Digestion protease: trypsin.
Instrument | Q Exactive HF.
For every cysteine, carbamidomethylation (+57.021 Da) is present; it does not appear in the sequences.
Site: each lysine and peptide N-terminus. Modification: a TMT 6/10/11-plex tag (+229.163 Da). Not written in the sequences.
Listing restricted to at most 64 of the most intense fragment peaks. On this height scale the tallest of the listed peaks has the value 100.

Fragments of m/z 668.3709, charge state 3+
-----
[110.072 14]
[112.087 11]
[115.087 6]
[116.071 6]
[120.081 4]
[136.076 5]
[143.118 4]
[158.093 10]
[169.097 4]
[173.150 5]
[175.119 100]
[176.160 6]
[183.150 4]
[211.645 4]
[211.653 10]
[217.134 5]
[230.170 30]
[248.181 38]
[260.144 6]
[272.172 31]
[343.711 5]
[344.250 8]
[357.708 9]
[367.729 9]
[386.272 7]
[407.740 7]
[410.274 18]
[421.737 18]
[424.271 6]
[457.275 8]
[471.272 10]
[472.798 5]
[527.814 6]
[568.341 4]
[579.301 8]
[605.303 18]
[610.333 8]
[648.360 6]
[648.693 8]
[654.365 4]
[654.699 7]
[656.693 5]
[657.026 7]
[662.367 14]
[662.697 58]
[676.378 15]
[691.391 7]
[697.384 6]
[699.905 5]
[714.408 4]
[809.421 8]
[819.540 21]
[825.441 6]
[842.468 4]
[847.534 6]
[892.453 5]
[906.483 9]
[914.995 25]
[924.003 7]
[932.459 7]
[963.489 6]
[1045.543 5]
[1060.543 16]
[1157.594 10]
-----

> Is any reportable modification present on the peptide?
None to report.

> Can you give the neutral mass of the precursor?
Neutral mass: 2002.091 Da; formula: (m/z − 1.00728) × 3.

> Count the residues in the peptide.
A total of 15 residues.

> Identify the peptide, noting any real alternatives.
RAQEQVLSTRPFADR
Posterior probability: 99%

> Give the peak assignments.
m/z 112.087: immonium R-NH3
m/z 120.081: immonium F
m/z 158.093: y1-NH3
m/z 175.119: y1
m/z 230.170: whole tag
m/z 357.708: b4(2+)
m/z 386.272: b1
m/z 421.737: b5(2+)
m/z 471.272: b6(2+)
m/z 527.814: b7(2+)
m/z 568.341: b3-NH3
m/z 605.303: y5
m/z 662.367: prec-H2O(3+)
m/z 662.697: prec-NH3(3+)
m/z 691.391: b10-NH3(2+)
m/z 697.384: b4-NH3
m/z 699.905: b10(2+)
m/z 714.408: b4
m/z 809.421: y14(2+)
m/z 825.441: b5-NH3
m/z 842.468: b5
m/z 906.483: b14-NH3(2+)
m/z 914.995: b14(2+)
m/z 932.459: y8-NH3
m/z 1045.543: y9-NH3